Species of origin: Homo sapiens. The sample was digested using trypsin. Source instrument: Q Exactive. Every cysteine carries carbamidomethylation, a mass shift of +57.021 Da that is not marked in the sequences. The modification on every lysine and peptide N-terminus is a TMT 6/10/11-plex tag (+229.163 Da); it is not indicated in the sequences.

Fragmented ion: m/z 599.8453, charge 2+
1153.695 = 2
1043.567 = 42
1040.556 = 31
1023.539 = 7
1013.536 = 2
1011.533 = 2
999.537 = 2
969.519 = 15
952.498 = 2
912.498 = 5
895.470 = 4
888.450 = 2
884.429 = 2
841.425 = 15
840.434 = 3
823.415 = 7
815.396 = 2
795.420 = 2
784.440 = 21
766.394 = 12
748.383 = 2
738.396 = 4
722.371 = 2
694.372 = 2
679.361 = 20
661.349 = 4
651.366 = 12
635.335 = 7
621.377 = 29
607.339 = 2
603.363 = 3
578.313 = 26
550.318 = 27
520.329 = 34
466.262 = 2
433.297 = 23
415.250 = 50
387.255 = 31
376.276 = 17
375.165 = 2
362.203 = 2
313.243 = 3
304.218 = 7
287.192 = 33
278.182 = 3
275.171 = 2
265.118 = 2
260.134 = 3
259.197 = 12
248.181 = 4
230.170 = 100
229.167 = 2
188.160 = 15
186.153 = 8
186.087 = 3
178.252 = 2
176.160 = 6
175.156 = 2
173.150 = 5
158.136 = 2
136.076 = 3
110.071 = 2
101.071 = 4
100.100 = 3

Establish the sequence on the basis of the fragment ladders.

For the precursor at m/z 599.8453 in charge state 2+, the neutral mass is 1197.676 Da.

Take water plus a proton (19.018) as the start and read the y series from the C-terminus:
y1 376.276: +357.258 = K(+229.16)
y2 433.297: +57.021 = G
y3 520.329: +87.032 = S
y4 621.377: +101.048 = T
y5 784.440: +163.063 = Y
y6 912.498: +128.058 = Q
What is left from the last y ion to MH+: 286.19 = G with the terminal +229.16

Starting from a proton (1.007), the b series reads from the N-terminus:
b1 287.192: +286.185 = G with the terminal +229.16
b2 415.250: +128.058 = Q
b3 578.313: +163.063 = Y
b4 679.361: +101.048 = T
b5 766.394: +87.033 = S
b6 823.415: +57.021 = G
Going from the last b ion to the whole peptide (MH+ minus water): 357.26 = K(+229.16)

For the matched peptide, GQYTSGK, the calculated mass is 1197.676 Da.

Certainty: very strong, 99%
Peaks accounted for: [(376.276, "y1"), (433.297, "y2"), (520.329, "y3"), (621.377, "y4"), (784.440, "y5"), (912.498, "y6"), (287.192, "b1"), (415.250, "b2"), (578.313, "b3"), (679.361, "b4"), (766.394, "b5"), (823.415, "b6"), (603.363, "y4-H2O"), (895.470, "y6-NH3"), (661.349, "b4-H2O"), (748.383, "b5-H2O"), (259.197, "a1"), (387.255, "a2"), (550.318, "a3"), (651.366, "a4"), (738.396, "a5"), (795.420, "a6"), (265.118, "int YT"), (101.071, "Q immonium"), (136.076, "Y immonium"), (230.170, "intact tag")]